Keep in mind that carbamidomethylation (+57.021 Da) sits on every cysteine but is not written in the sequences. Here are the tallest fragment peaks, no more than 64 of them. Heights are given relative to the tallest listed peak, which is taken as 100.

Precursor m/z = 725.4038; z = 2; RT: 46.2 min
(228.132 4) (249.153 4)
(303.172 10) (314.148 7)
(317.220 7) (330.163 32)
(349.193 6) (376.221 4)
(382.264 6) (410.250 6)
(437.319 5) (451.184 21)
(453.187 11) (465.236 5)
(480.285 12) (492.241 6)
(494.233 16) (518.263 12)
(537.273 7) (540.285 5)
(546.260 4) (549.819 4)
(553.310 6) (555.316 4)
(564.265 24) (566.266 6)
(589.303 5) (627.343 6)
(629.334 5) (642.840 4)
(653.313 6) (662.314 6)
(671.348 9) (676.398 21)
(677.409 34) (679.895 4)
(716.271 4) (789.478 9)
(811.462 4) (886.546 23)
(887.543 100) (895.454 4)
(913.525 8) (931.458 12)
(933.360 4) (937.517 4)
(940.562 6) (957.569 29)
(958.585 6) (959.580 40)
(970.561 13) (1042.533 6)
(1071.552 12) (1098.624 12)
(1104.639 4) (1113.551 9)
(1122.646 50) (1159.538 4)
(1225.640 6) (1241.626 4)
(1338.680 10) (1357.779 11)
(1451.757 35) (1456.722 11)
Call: TDIYAPIPVYGLK (99%)
PTMs: none
Chemical formula: C70H108N14O19
Error: +1.1 ppm
Explained intensity: 22%
Bond coverage: 7 of 12
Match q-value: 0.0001
Neutral mass: 1448.793 Da
Stretches of unproven order: T1-I3, P8-V9, G11-K13
Peak identities:
- y3, 317.22
- b3, 330.16
- y4, 480.29
- b5-H2O, 546.26
- b5, 564.27
- int(PIPVYG), 627.34
- y6, 676.40
- y7, 789.48
- y8, 886.55
- y9-NH3, 940.56
- y9, 957.57

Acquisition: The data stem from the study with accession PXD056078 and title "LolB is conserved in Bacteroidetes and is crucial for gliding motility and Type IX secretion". Sample species: Flavobacterium johnsoniae. Digestion of the proteins employed trypsin. MS/MS acquired on timsTOF Pro.